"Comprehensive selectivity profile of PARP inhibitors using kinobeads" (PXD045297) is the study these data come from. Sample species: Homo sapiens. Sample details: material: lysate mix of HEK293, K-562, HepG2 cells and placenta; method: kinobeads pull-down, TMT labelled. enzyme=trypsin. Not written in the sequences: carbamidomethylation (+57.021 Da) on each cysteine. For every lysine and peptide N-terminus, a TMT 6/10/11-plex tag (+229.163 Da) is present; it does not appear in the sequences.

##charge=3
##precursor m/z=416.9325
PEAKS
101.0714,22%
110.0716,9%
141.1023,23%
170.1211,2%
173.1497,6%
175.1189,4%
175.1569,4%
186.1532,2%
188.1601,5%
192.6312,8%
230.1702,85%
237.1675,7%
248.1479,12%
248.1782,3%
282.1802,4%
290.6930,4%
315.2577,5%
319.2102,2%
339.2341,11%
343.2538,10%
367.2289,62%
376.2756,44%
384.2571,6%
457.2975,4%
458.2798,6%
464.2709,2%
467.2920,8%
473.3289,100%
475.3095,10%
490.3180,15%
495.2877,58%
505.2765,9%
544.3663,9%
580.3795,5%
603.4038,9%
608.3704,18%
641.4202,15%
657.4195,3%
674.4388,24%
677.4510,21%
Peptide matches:
  HQLPAPK, probability 0.99
Calculated monoisotopic mass: 1247.7756 Da
Matched intensity: 72%
Bonds covered: 6 of 6
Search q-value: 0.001
Species: Homo sapiens
Identified fragments: 101.0714 Q immonium, 110.0716 H immonium, 230.1702 tag ion, 237.1675 y2^2, 248.1479 b2^2, 282.1802 int LPA, 339.2341 a1, 367.2289 b1, 376.2756 y1, 467.2920 a2, 473.3289 y2, 495.2877 b2, 544.3663 y3, 580.3795 a3, 608.3704 b3, 641.4202 y4